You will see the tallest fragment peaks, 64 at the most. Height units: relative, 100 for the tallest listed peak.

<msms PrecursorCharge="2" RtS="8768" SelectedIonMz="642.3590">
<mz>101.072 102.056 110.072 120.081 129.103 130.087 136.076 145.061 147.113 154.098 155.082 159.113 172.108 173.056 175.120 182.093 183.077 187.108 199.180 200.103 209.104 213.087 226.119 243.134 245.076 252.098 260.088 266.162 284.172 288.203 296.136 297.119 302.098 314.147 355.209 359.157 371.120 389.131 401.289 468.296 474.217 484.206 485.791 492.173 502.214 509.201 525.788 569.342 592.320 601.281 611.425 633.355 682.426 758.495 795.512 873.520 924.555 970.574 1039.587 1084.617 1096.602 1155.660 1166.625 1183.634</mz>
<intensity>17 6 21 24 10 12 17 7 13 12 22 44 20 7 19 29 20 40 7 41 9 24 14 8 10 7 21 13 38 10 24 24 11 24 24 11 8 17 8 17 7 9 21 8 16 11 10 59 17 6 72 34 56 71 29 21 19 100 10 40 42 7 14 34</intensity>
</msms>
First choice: QANPDFPILIR [very strong, 99%]
Elemental formula: C59H94N16O16
Calculated mass: 1282.7034 Da
Explained intensity: 47%
Bonds covered: 9 of 10
Source protein: NADH dehydrogenase [ubiquinone] 1 alpha subcomplex subunit 2 (NDUFA2, A0A8V0YC52)
Taxon: Gallus gallus
Marked peaks: 101.072 a1; 120.081 immonium F; 172.108 a2; 175.120 y1; 182.093 b2-18; 183.077 b2-17; 200.103 b2; 213.087 PD internal; 288.203 y2; 296.136 b3-18; 297.119 b3-17; 314.147 b3; 401.289 y3; 485.791 y8(2+); 509.201 b5-17; 611.425 y5; 633.355 parent-18(2+); 758.495 y6; 873.520 y7; 970.574 y8; 1084.617 y9; 1155.660 y10

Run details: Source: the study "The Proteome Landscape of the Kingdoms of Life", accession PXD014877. Automated in-StageTip (PreOmics iST) lysis, reduction and alkylation at 95 °C, trypsin/LysC digestion; eukaryotic peptides fractionated into 8 high-pH reversed-phase fractions; nanoLC on uPAC micropillar columns, label-free DDA on Q Exactive HF-X. Digestion protease: trypsin. Fragmentation mode: HCD.